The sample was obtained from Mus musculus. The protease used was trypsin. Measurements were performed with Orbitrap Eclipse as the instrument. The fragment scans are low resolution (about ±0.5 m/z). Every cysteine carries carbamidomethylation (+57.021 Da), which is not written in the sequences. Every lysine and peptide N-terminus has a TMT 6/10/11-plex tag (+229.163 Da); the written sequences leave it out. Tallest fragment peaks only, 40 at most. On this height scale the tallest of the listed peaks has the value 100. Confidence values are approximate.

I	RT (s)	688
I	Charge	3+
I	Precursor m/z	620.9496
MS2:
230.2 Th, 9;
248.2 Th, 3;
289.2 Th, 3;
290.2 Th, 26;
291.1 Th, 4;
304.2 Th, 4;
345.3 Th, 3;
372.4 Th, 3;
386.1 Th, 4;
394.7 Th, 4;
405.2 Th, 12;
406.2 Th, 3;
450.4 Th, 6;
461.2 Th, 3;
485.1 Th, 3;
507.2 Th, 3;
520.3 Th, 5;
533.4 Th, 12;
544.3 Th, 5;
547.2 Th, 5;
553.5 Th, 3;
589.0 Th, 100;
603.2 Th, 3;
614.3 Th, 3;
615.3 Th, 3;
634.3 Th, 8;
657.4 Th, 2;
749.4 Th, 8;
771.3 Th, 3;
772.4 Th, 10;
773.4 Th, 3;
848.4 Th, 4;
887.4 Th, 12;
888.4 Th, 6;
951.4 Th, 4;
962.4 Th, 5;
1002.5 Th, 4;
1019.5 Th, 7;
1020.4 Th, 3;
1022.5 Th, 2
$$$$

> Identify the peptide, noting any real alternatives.
MGDTHQNVSDNEER - secure, 99%

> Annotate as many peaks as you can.
y2 = 304.2, b6 2+ = 450.4, b7 2+ = 507.2, b3 = 533.4, y4 = 547.2, y10 2+ = 614.3, b4 = 634.3, y6 = 749.4, b5 = 771.3, y7 = 848.4, y8 = 962.4

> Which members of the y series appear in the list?
y2, y4, y6, y7, y8 and y10.

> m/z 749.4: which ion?
The annotation at m/z 749.4 is y6, which stands for the last 6 residues (SDNEER), charge 1+.